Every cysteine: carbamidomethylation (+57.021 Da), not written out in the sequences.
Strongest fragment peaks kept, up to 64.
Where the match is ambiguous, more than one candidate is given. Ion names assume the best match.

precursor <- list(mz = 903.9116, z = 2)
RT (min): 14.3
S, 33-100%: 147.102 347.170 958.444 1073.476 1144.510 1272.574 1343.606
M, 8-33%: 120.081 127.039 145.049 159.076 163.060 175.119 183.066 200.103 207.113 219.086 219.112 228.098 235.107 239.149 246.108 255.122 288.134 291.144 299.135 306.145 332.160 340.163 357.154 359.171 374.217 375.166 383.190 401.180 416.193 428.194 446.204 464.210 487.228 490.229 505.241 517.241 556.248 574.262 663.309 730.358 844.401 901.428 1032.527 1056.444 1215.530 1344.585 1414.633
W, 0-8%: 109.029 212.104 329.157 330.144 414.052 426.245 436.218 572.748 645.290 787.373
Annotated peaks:
ion	m/z
y1	175.119
y3	374.217
y9	730.358
y10	787.373
y11	844.401
y12	901.428
y13	958.444
y14	1073.476
y15	1144.510
y15^2+	572.748
y16	1215.530
y17	1272.574
y18	1343.606
y19	1414.633
b2	159.076
b3	246.108
b5	464.210
b8	663.309
y14-NH3	1056.444
b3-H2O	228.098
b4-H2O	375.166
b5-H2O	446.204
b6-H2O	517.241
b7-H2O	574.262
b8-H2O	645.290
a5	436.218
int. AQ	200.103
int. SF-CO	207.113
int. FA	219.112
int. SF	235.107
int. ASF-H2O	288.134
int. ASF	306.145
int. FAAG	347.170
imm(F)	120.081
Peptide call: SASFAAGAAN(deam)GGGGGGGGGAAQR 0.99
Modifications: deamidation on N10; Molecular formula: C71H111N27O29; Calculated mass: 1805.8041 Da; Intensity explained: 66%; Bonds covered: 15 of 22; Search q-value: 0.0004; Residues whose order the peaks leave open: S1-A2, G15-A20, A21-Q22

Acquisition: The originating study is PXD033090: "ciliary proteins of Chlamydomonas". The sample under study is from Chlamydomonas reinhardtii. Enzyme used for proteolysis: trypsin. Instrument: Q Exactive HF; fragmentation: HCD.